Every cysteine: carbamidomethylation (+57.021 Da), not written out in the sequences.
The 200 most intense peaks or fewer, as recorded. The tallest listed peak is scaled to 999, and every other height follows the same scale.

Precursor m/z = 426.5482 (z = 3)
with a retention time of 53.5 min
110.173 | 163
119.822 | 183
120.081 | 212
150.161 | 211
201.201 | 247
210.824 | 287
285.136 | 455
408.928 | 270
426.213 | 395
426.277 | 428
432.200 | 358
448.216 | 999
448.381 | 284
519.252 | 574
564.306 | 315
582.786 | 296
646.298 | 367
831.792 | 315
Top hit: FHFVDLAGSER
Match probability: 99%
Modifications: none
Error: +2.1 ppm
Bonds covered: 5 of 10
Residues whose order the peaks leave open: F1-H2, V4-D5, G8-R11
Assignments:
| m/z | ion |
|---|---|
| 120.081 | imm. F |
| 285.136 | b2 |
| 432.200 | b3 |
| 448.216 | y4 |
| 519.252 | y5 |
| 646.298 | b5 |

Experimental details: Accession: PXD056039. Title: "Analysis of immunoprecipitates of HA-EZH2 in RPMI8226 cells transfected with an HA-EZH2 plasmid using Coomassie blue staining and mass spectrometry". Derived from Homo sapiens. Sample details: strain: RPMI8226; material: myeloma cell line immunoprecipitate; genotype: transfected with HA-EZH2 plasmid; treatment: anti-HA immunoprecipitation (bait HA-EZH2); extract: anti-HA immunoprecipitate, SDS-PAGE gel band, trypsin digest. The digest was prepared with trypsin. Data were collected with HCD fragmentation on LTQ Orbitrap.